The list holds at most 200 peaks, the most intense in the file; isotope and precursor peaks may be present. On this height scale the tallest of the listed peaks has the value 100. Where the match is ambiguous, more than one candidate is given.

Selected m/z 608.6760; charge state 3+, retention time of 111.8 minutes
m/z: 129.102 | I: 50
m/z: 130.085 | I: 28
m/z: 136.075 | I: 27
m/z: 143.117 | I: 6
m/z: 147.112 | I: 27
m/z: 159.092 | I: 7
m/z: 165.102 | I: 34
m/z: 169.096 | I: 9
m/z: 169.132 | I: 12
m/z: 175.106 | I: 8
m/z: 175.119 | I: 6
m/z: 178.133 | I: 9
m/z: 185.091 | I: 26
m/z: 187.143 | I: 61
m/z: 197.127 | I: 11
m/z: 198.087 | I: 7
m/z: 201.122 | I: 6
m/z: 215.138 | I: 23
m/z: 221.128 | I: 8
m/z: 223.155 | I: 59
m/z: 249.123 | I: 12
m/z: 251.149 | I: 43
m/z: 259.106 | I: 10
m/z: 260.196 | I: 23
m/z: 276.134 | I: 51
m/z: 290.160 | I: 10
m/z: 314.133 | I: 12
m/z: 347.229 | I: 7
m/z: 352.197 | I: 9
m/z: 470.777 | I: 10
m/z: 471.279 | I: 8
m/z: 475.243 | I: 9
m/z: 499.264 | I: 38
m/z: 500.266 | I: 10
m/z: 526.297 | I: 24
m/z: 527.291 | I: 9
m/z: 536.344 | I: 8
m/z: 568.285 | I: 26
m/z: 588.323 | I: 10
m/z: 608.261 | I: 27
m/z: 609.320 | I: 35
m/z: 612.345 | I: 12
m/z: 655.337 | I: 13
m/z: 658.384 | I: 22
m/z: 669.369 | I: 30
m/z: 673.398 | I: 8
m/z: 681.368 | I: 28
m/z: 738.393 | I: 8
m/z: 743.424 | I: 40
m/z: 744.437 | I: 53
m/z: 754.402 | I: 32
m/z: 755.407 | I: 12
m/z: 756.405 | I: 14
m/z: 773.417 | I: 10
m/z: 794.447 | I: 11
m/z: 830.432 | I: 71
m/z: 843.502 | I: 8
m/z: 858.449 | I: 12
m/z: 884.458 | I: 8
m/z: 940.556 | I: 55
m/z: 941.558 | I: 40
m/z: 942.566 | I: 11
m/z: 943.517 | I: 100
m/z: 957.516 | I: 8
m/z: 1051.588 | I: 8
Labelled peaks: 147.112 y1, 260.196 y2, 187.143 y3^2+, 536.344 y4, 673.398 y5, 744.437 y6, 843.502 y7, 940.556 y8, 470.777 y8^2+, 251.149 b2, 352.197 b3, 499.264 b4, 612.345 b5, 669.369 b6, 756.405 b7, 884.458 b8, 129.102 y1-H2O, 130.085 y1-NH3, 1051.588 y9-NH3, 526.297 y9-NH3^2+, 738.393 b7-H2O, 223.155 a2, 169.132 int. PV-CO, 197.127 int. PV, 215.138 int. IT, 221.128 int. TF-CO, 249.123 int. TF, 568.285 int. PVAHY, 681.368 int. PVAHYI, 136.075 immonium Y, 471.279 y8^2+ isotope, 500.266 b4 isotope, 941.558 y8 isotope, 942.566 y8 2nd isotope
Candidate sequences:
1) HITFIGSQPVAHYILK 0.99
Chemical formula: C87H134N22O21; Monoisotopic mass: 1823.0094 Da; Matched intensity: 56%; Backbone bonds with an ion: 14 of 15; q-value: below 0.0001; Source protein: Putative aldehyde dehydrogenase-like protein YHR039C (MSC7, P38694); Residues: 327-342; Taxon: Saccharomyces cerevisiae; Stretches of unproven order: H1-I2

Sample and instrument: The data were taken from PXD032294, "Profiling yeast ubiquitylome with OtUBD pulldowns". The sample originates from Saccharomyces cerevisiae. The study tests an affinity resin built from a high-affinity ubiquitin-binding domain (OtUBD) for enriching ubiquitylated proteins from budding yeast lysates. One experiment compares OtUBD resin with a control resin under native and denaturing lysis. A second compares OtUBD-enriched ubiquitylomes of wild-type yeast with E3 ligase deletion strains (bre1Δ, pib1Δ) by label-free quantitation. Digestion: trypsin. Data were collected on Q Exactive.